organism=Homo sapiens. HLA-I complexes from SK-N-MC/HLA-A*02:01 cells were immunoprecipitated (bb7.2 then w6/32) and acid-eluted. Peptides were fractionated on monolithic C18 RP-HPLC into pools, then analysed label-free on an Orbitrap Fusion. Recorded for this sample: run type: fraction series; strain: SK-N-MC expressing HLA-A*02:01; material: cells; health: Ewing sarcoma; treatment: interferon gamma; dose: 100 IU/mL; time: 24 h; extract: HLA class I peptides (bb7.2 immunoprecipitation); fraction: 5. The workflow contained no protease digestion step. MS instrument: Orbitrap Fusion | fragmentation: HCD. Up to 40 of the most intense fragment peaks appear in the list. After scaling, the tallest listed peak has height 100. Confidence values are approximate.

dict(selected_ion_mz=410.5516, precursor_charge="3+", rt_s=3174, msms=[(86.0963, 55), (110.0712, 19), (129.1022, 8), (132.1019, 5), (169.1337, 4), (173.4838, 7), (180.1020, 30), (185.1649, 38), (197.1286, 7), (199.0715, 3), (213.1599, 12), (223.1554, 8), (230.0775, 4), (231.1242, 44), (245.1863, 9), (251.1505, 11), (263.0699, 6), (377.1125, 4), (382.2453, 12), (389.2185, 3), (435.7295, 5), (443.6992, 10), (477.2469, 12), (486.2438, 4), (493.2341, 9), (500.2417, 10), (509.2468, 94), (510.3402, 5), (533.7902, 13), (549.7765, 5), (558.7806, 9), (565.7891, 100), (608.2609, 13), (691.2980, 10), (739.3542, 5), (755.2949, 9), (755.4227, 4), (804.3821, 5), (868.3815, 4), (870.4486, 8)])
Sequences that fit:
* VLM(ox)DNMKHLL	0.99
Cleavages seen: 8 of 9; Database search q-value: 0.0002; Protein match: Centromere protein H (CENPH, Q9H3R5); Measured neutral mass: 1228.633 Da; Order taken from the database: N5-M6
Annotation: imm(L/I) at 86.0963; imm(H) at 110.0712; y1 at 132.1019; a2 at 185.1649; b2 at 213.1599; HL-CO internal at 223.1554; DN internal at 230.0775; y2 at 245.1863; HL internal at 251.1505; M(ox)D internal at 263.0699; M(ox)DN internal at 377.1125; y3 at 382.2453; p-CH4SO+++ at 389.2185; y7++ at 435.7295; y8-CH4SO++ at 477.2469; b8++ at 493.2341; y8-H2O++ at 500.2417; y8++ at 509.2468; y4 at 510.3402; y9-CH4SO++ at 533.7902; b9++ at 549.7765; y9++ at 565.7891; y6 at 755.4227; y7 at 870.4486